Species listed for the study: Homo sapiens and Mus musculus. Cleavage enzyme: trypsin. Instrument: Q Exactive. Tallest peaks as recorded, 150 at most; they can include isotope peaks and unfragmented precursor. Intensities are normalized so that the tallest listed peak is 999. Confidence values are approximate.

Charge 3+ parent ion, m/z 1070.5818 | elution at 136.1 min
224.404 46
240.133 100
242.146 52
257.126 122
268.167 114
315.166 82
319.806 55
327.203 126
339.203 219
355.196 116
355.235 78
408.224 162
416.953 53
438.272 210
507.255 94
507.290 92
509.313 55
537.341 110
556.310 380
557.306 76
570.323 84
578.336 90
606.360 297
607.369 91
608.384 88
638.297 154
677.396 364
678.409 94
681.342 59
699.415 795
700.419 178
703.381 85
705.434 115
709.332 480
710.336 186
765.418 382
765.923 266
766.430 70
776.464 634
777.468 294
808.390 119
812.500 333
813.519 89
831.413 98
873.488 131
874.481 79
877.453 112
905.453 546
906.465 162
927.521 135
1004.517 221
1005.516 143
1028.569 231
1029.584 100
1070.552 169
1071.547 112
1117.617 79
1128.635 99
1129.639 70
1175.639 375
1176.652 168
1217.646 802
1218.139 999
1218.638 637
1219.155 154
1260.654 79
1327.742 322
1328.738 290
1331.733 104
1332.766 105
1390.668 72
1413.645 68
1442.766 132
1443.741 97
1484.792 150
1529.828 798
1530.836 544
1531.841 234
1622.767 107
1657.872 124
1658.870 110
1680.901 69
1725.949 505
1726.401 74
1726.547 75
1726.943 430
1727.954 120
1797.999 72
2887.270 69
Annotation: 699.415 -> y6+ | 812.500 -> y7+ +I | 927.521 -> y8+ +D | 1028.569 -> y9+ +T | 1175.639 -> y10+ +F | 1331.733 -> y12+ +GV | 1529.828 -> y14+ +PT | 765.418 -> y14++ | 1725.949 -> y16+ +PV | 1217.646 -> y24++ | 268.167 -> b3+ +VAP | 339.203 -> b4+ +A | 507.290 -> b6+ +PA | 578.336 -> b7+ +A | 677.396 -> b8+ +V | 776.464 -> b9+ +V | 1128.635 -> b13+ | 1484.792 -> b17+ | 1680.901 -> b19+ +PV | 240.133 -> int APA | 315.166 -> int ISN | 355.196 -> int VPTG | 408.224 -> int PAPAA | 438.272 -> int PAAVV | 507.255 -> int PPTGPG | 700.419 -> y6+ M+1 | 765.923 -> y14++ M+1 | 766.430 -> y14++ M+2 | 777.468 -> b9+ M+1 | 1129.639 -> b13+ M+1 | 1176.652 -> y10+ M+1 | 1218.139 -> y24++ M+1 | 1218.638 -> y24++ M+2 | 1530.836 -> y14+ M+1 | 1531.841 -> y14+ M+2 | 1726.943 -> y16+ M+1 | 1727.954 -> y16+ M+2
Peptide: VAPAPAAVVPPTGPGMAPVPTGVFTDIPISNIR (high, 90%)
PTMs: none
Calculated mass: 3208.7318 Da
Precursor error: -2.6 ppm
From protein: Dihydrolipoyllysine-residue acetyltransferase component of pyruvate dehydrogenase complex, mitochondrial (DLAT, P10515)
Location: 397-429
Protein's organism: Homo sapiens
Neutral mass: 3208.724 Da
Order taken from the database: V1-P3, P5-A6, P10-G13, P14-A17, P18-V19, P20-T21, G22-V23, P28-R33